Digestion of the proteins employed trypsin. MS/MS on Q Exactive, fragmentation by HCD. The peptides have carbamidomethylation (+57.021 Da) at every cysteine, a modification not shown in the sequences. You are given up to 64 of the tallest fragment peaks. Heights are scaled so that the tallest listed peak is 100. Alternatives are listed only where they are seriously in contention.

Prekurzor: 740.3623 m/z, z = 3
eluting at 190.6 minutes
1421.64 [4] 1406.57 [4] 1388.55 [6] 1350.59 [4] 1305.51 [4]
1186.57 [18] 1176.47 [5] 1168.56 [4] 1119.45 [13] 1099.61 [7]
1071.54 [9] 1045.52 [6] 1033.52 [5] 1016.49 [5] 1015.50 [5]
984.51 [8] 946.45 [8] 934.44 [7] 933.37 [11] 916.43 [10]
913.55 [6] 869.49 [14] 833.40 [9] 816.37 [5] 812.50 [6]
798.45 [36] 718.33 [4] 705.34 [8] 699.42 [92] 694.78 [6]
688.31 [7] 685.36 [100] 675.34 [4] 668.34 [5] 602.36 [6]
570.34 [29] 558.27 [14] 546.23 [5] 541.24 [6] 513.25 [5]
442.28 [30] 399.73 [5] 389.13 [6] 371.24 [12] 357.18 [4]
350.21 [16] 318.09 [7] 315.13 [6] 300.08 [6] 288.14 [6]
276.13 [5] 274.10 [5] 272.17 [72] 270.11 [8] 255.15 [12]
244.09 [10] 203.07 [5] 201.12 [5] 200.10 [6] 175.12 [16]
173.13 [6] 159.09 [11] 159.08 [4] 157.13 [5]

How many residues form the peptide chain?
A total of 21 residues.

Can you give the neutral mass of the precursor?
The value is 2218.065 Da, the product of (m/z − 1.00728) and 3.

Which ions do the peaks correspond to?
173.13 [TV-CO internal]; 175.12 [y1]; 200.10 [b3]; 201.12 [TV internal]; 203.07 [DS internal]; 244.09 [N[Deamidated]Q internal]; 255.15 [y2-NH3]; 272.17 [y2]; 274.10 [SDA internal]; 276.13 [FQ internal]; 300.08 [DSD-H2O internal]; 315.13 [N[Deamidated]QA internal]; 318.09 [DSD internal]; 357.18 [LN[Deamidated]Q internal]; 371.24 [y3]; 389.13 [DSDA internal]; 399.73 [y7++]; 442.28 [y4]; 541.24 [b6-NH3]; 558.27 [b6]; 570.34 [y5]; 668.34 [y6-NH3]; 685.36 [y6]; 688.31 [b7-NH3]; 705.34 [b7]; 798.45 [y7]; 816.37 [b8-NH3]; 833.40 [b8]; 869.49 [y8]; 916.43 [b9-H2O]; 984.51 [y9]; 1015.50 [b10-H2O]; 1016.49 [b10-NH3]; 1033.52 [b10]; 1071.54 [y10]; 1168.56 [y11-H2O]; 1186.57 [y11]; 1350.59 [b13]; 1421.64 [b14]

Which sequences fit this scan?
AAGMNLFQTVDSDALN[Deamidated]QAVPR
Match confidence: almost certain
Other candidates: none

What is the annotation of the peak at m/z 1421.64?
The signal at m/z 1421.64 corresponds to b14, namely the first 14 residues (AAGMNLFQTVDSDA), charge 1+.

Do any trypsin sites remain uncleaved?
No.

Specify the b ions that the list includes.
b3, b6, b7, b8, b10, b13 and b14.

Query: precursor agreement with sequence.
The error is -1.7 ppm, given a calculated m/z of 740.3636.